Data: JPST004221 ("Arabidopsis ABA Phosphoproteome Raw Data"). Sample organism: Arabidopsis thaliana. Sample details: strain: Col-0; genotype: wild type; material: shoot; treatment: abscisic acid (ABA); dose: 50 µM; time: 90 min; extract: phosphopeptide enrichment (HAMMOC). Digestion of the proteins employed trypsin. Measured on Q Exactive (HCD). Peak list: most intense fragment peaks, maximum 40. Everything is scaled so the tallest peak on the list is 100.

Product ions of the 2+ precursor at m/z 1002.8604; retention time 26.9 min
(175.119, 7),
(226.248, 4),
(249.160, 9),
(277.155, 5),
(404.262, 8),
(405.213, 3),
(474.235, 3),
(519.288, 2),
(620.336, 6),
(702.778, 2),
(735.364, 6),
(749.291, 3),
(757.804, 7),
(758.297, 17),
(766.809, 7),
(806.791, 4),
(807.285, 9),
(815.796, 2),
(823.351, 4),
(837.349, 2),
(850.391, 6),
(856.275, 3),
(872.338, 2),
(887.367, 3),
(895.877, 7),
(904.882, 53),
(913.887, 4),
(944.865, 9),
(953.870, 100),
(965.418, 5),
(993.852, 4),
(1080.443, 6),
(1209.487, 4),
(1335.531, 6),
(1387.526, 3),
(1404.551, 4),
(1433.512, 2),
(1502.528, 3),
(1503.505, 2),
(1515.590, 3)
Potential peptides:
  YLQS(+79.97)GS(+79.97)EDDDDTDTKR: near certain
Elemental formula: C73H115N21O41P2
Theoretical neutral mass: 2003.7035 Da
Cleavages seen: 12 of 15
Fragment matches: y1 at 175.12, a2 at 249.16, b2 at 277.16, y3 at 404.26, b3 at 405.21, b4-98 at 474.24, y4 at 519.29, y5 at 620.34, y6 at 735.36, y14-98^2+ at 815.80, y7 at 850.39, y14-17^2+ at 856.28, y15-98^2+ at 872.34, p-98^2+ at 953.87, y8 at 965.42, p-18^2+ at 993.85, y9 at 1080.44, y10 at 1209.49, y12-98 at 1335.53, y12 at 1433.51, y13-98 at 1502.53